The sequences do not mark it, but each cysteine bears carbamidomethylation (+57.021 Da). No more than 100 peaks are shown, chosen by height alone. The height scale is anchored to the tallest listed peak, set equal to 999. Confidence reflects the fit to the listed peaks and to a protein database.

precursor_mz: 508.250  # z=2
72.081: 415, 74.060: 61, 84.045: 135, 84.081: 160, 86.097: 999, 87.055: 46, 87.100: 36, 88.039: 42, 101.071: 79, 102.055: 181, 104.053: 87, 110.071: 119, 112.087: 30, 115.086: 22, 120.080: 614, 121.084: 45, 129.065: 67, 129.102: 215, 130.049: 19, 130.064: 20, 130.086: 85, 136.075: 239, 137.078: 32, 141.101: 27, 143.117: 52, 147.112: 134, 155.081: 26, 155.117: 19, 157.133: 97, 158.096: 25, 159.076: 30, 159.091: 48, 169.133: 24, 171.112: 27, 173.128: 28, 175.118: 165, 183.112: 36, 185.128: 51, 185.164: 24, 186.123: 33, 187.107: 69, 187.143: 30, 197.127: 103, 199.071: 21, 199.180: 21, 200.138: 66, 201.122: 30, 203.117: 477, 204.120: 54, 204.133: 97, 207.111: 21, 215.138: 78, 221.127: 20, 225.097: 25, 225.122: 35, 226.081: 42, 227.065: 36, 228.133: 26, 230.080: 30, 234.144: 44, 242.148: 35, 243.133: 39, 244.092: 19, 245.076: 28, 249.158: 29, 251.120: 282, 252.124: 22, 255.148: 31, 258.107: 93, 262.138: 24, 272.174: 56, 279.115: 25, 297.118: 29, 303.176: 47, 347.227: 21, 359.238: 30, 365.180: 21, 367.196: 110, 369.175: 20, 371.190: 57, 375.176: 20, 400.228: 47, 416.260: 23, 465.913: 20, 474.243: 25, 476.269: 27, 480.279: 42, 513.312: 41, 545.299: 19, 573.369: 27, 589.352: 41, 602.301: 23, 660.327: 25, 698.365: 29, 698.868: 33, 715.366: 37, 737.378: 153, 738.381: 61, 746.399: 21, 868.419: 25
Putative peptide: FMGAELYGK (confidence 0.99)
Modified residues: none; Elemental formula: C47H70N10O13S; Calculated mass: 1014.4845 Da; Protein match: D-3-phosphoglycerate dehydrogenase (PHGDH, A0A671YUI3); Location: 138-146; Organism: Sparus aurata; Neutral mass: 1014.485 Da
Peak labels: imm(E-H2O) (84.045), imm(K-NH3) (84.081), imm(L/I) (86.097), imm(L/I) iso1 (87.100), imm(E) (102.055), imm(M) (104.053), imm(F) (120.080), imm(F) iso1 (121.084), y1-H2O (129.102), y1-NH3 (130.086), imm(Y) (136.075), imm(Y) iso1 (137.078), y1 (147.112), y2-H2O (186.123), y2-NH3 (187.107), y2 (204.133), a2 (251.120), a2 iso1 (252.124), GAE internal (258.107), b2 (279.115), y3 (367.196), GAEL internal (371.190), y4 (480.279), y7 (737.378), y7 iso1 (738.381), y8 (868.419)

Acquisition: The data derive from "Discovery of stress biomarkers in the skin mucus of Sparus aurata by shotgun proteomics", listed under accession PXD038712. Sample: Sparus aurata. The sample: material: skin mucus; treatment: hypoxia. Cleaved with trypsin. MS/MS acquired on Q Exactive.